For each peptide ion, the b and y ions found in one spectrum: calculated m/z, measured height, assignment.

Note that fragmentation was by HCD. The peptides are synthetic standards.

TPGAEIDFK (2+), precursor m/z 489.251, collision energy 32
147.1128 = 17 [y1] / 199.1077 = 15 [b2] / 256.1292 = 5 [b3] / 294.1812 = 81 [y2]
326.1711 = 1 [y5++] / 327.1663 = 6 [b4] / 361.6896 = 1 [y6++] / 390.2003 = 1 [y7++]
409.2082 = 10 [y3] / 438.7267 = 100 [y8++] / 456.2089 = 5 [b5] / 522.2922 = 8 [y4]
569.2930 = 2 [b6] / 651.3348 = 7 [y5] / 684.3199 = 10 [b7] / 722.3719 = 9 [y6]
779.3934 = 45 [y7] / 831.3883 = 1 [b8] / 876.4462 = 8 [y8]

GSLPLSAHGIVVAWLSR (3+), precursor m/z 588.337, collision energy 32
145.0608 = 1 [b2] / 175.1190 = 10 [y1] / 258.1448 = 2 [b3] / 262.1510 = 4 [y2]
281.1608 = 2 [y4++] / 375.2350 = 9 [y3] / 561.3143 = 18 [y4] / 569.3300 = 12 [y10++]
604.8486 = 4 [y11++] / 632.3515 = 28 [y5] / 648.3646 = 20 [y12++] / 704.9066 = 11 [y13++]
731.4199 = 22 [y6] / 753.4330 = 100 [y14++] / 809.9750 = 4 [y15++] / 830.4883 = 19 [y7]
933.5153 = 3 [b10] / 943.5724 = 4 [y8] / 1000.5938 = 23 [y9] / 1032.5836 = 3 [b11]
1137.6527 = 9 [y10] / 1295.7219 = 3 [y12]

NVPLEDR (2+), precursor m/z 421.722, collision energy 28
175.1190 = 8 [y1] / 214.1186 = 17 [b2] / 290.1459 = 4 [y2] / 315.1663 = 67 [y5++]
364.7005 = 4 [y6++] / 419.1885 = 6 [y3] / 532.2725 = 8 [y4] / 629.3253 = 100 [y5]
728.3937 = 8 [y6]

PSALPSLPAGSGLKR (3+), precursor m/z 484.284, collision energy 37
175.1190 = 29 [y1] / 185.0921 = 28 [b2] / 256.1292 = 51 [b3] / 280.6794 = 3 [y5++]
303.2139 = 3 [y2] / 309.1901 = 4 [y6++] / 344.7086 = 4 [y7++] / 369.2133 = 36 [b4]
393.2350 = 49 [y8++] / 449.7771 = 4 [y9++] / 466.2660 = 3 [b5] / 473.3195 = 9 [y4]
541.8195 = 4 [y11++] / 553.2980 = 18 [b6] / 560.3515 = 9 [y5] / 617.3729 = 52 [y6]
666.3821 = 6 [b7] / 688.4100 = 61 [y7] / 785.4628 = 100 [y8] / 898.5469 = 4 [y9]
985.5789 = 6 [y10] / 1082.6317 = 5 [y11]

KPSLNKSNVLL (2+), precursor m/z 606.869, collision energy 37
132.1019 = 27 [y1] / 226.1550 = 100 [b2] / 245.1860 = 88 [y2] / 435.2456 = 27 [b8++]
484.7798 = 55 [b9++] / 540.3140 = 82 [b5] / 541.3218 = 55 [b10++] / 668.4090 = 51 [b6]
869.4839 = 47 [b8] / 968.5524 = 62 [b9] / 987.5833 = 23 [y9] / 1081.6365 = 18 [b10]
1084.6361 = 30 [y10]

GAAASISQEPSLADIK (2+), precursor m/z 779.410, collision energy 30
129.0659 = 16 [b2] / 147.1128 = 23 [y1] / 200.1030 = 58 [b3] / 260.1969 = 19 [y2]
271.1401 = 24 [b4] / 358.1721 = 28 [b5] / 375.2238 = 16 [y3] / 446.2609 = 15 [y4]
471.2562 = 11 [b6] / 558.2882 = 10 [b7] / 686.3468 = 14 [b8] / 743.4298 = 79 [y7]
815.3893 = 7 [b9] / 872.4724 = 30 [y8] / 1000.5309 = 35 [y9] / 1087.5630 = 100 [y10]
1200.6471 = 22 [y11] / 1287.6791 = 31 [y12]

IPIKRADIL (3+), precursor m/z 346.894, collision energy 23
132.1019 = 12 [y1] / 211.1441 = 5 [b2] / 245.1860 = 2 [y2] / 397.7478 = 58 [b7++]
414.7687 = 4 [y7++] / 454.2898 = 14 [b8++] / 463.2951 = 100 [y8++] / 587.3511 = 2 [y5]
715.4461 = 13 [y6] / 794.4883 = 11 [b7] / 828.5302 = 5 [y7]

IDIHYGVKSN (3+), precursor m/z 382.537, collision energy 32
133.0608 = 59 [y1] / 220.0928 = 52 [y2] / 348.1878 = 71 [y3] / 402.7036 = 100 [y7++]
447.2562 = 11 [y4] / 459.2456 = 11 [y8++] / 504.2776 = 66 [y5] / 516.7591 = 17 [y9++]
667.3409 = 87 [y6] / 804.3999 = 17 [y7]

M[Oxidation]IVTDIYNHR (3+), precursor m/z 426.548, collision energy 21
156.5926 = 1 [y2++] / 175.1190 = 4 [y1] / 213.6140 = 2 [y3++] / 261.1267 = 14 [b2]
295.1457 = 11 [y4++] / 312.1779 = 7 [y2] / 351.6877 = 29 [y5++] / 360.1952 = 8 [b3]
409.2012 = 17 [y6++] / 426.2208 = 34 [y3] / 459.7250 = 57 [y7++] / 461.2428 = 1 [b4]
509.2592 = 100 [y8++] / 565.8013 = 12 [y9++] / 576.2698 = 9 [b5] / 589.2841 = 27 [y4]
689.3538 = 3 [b6] / 702.3682 = 4 [y5] / 817.3951 = 7 [y6] / 918.4428 = 4 [y7]

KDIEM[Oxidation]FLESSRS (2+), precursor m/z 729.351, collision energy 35
106.0499 = 5 [y1] / 244.1292 = 63 [b2] / 262.1510 = 10 [y2] / 349.1830 = 20 [y3]
357.2133 = 44 [b3] / 436.2150 = 70 [y4] / 486.2558 = 14 [b4] / 565.2576 = 71 [y5]
633.2913 = 5 [b5] / 676.8294 = 8 [b11++] / 678.3417 = 72 [y6] / 780.3597 = 8 [b6]
825.4101 = 100 [y7] / 893.4437 = 5 [b7] / 972.4455 = 32 [y8] / 1101.4882 = 25 [y9]
1214.5721 = 11 [y10] / 1329.5991 = 14 [y11]